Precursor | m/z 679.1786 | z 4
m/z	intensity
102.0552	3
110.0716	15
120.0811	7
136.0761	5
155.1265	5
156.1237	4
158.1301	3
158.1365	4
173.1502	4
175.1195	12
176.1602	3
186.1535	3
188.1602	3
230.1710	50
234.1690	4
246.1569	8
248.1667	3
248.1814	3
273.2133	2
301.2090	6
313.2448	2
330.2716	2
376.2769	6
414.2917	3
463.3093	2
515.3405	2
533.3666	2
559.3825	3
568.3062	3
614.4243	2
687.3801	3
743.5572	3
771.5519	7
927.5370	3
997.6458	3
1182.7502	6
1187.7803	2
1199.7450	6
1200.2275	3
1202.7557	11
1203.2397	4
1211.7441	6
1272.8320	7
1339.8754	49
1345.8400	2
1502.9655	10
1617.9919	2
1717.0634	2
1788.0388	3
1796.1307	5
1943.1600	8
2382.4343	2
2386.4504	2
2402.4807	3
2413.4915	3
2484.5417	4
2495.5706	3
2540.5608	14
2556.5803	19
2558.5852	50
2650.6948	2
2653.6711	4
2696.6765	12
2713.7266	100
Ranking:
* (+229.16)-ALK(+229.16)PEVDK(+229.16)LNIMAAK(+229.16)R, probability 90%
Formula: C111[13C]16H221N27[15N]4O30S | Calculated monoisotopic mass: 2712.6860 Da | Precursor error: -0.2 ppm | Matched intensity: 23% | Cleavages seen: 8 of 15 | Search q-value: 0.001 | From protein: Catenin alpha-1 (CTNNA1, P35221) | Precursor neutral mass: 2712.685 Da | Residues whose order the peaks leave open: P4-E5, K8-N10, I11-K15
Identified fragments:
y1	175.1195
y9	1502.9655
y10	1617.9919
y11	1717.0634
y13	1943.1600
y15	2413.4915
b1	301.2090
b2	414.2917
b3	771.5519
b5	997.6458
b7	1211.7441
b10	1796.1307
a1	273.2133
a3	743.5572
E immonium	102.0552
cleaved tag	230.1710

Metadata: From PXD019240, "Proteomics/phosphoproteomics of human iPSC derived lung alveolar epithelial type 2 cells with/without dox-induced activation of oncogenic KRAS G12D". Organism: Homo sapiens. Conditions of this sample: strain: iPSC line with NKX2-1 GFP and SFTPC tdTomato reporters; material: iPSC-derived alveolar epithelial type 2 cells; genotype: doxycycline-inducible KRAS G12D in AAVS1; extract: whole proteome; tmt mix: doxycycline vs vehicle. enzyme=trypsin. Mass spectrometer: Q Exactive HF-X. Fragments with a clear isotope pattern were recalculated as singly charged ions.